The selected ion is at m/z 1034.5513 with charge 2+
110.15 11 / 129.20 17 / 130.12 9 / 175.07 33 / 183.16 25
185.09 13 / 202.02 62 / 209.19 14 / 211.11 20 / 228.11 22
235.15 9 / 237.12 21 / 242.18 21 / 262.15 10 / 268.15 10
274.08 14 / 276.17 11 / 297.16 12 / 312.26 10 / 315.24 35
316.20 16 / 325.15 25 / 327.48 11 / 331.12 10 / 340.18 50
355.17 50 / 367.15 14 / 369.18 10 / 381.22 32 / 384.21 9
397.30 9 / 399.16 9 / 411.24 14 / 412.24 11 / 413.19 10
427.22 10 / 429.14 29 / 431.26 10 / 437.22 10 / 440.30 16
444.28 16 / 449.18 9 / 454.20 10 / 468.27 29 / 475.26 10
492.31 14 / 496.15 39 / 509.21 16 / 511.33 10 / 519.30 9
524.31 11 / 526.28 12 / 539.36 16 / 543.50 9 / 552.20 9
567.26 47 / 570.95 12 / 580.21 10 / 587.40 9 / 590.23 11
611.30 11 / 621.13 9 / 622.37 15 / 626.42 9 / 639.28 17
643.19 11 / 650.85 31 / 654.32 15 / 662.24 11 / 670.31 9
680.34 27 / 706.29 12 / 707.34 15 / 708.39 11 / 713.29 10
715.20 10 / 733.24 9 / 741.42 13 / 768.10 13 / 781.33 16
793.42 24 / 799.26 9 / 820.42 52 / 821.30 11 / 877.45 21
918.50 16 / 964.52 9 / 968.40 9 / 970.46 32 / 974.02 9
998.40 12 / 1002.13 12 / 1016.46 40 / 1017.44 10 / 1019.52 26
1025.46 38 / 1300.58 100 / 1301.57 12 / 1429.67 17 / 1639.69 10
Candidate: SNLNPIEPALTHQELHVR (confidence 0.99)
Modifications: none
Formula: C90H146N28O28
Monoisotopic mass: 2067.0861 Da
Matched intensity: 37%
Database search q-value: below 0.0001
Taxon: Salmonella phage
Order not shown by the fragments: S1-N2, P8-A9, Q13-E14
Matched peaks:
y(1)+: 175.07
y(2)+: 274.08
y(3)+: 411.24
y(4)+: 524.31
y(6)+: 781.33
y(7)+: 918.50
y(8)+: 1019.52
y(9)++: 567.26
y(11)+: 1300.58
y(11)++: 650.85
y(12)+: 1429.67
y(14)++: 820.42
y(15)++: 877.45
b(2)+: 202.02
b(3)+: 315.24
b(4)+: 429.14
b(5)+: 526.28
b(6)+: 639.28
b(2)-NH3+: 185.09
b(3)-H2O+: 297.16
b(5)-NH3+: 509.21
a(6)+: 611.30
p-H2O++: 1025.46
imm(H): 110.15
y(11)+ 13C: 1301.57

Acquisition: This sample is of Salmonella phage SPN3US origin. The study asks whether mass spectrometry can characterise the proteome of the giant Salmonella phage SPN3US during liquid infection of Salmonella Typhimurium. Cultures were infected with phage or mock-infected with buffer and sampled at several time points after infection. Whole-cell proteins were separated by SDS-PAGE and each lane was cut into slices for LC-MS/MS. Recorded for this sample: material: cells; medium: M9CA medium with glucose. Proteins were digested with trypsin. Spectrometer: Orbitrap Fusion Lumos. Fragment tolerance: 0.5 m/z.